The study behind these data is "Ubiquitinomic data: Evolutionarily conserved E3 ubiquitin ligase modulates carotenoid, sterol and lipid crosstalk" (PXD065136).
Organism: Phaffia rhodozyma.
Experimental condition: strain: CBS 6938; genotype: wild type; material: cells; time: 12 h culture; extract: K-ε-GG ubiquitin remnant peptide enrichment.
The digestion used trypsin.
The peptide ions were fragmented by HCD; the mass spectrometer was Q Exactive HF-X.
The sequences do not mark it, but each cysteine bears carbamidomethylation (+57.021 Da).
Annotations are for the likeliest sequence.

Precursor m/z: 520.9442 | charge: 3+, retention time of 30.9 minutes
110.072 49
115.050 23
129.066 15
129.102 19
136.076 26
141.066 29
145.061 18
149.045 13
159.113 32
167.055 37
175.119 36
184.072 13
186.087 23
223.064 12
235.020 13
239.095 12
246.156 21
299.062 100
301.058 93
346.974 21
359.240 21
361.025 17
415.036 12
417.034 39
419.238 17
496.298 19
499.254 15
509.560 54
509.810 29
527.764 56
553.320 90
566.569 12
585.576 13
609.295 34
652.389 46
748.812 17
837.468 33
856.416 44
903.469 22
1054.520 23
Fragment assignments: 110.072 is immonium H, 129.102 is y1-H2O
Assignment: EEVHALHAAIQNTK [low]
Neutral mass: 1559.811 Da